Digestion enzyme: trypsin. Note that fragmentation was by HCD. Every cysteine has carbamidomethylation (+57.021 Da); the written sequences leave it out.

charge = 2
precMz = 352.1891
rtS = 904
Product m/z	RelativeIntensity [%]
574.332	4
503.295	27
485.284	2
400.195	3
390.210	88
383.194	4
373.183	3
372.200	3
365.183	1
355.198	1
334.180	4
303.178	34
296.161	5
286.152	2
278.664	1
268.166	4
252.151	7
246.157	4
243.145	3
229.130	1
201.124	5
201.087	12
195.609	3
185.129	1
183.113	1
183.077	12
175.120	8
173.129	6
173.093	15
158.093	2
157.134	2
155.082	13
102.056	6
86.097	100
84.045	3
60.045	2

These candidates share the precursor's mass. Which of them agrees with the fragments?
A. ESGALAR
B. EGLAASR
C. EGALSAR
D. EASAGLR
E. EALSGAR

Answer: E

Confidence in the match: secure, 99%
Ion assignments: {"175.120": "y1", "246.157": "y2", "303.178": "y3", "390.210": "y4", "195.609": "y4²⁺", "503.295": "y5", "252.151": "y5²⁺", "574.332": "y6", "201.087": "b2", "158.093": "y1-NH3", "229.130": "y2-NH3", "286.152": "y3-NH3", "372.200": "y4-H2O", "373.183": "y4-NH3", "485.284": "y5-H2O", "243.145": "y5-H2O²⁺", "278.664": "y6-H2O²⁺", "183.077": "b2-H2O", "296.161": "b3-H2O", "383.194": "b4-H2O", "102.056": "a1", "173.093": "a2", "157.134": "internal AL-CO", "173.129": "internal LS-CO", "183.113": "internal LS-H2O", "185.129": "internal AL", "201.124": "internal LS", "60.045": "immonium S", "84.045": "immonium E-H2O", "86.097": "immonium L/I"}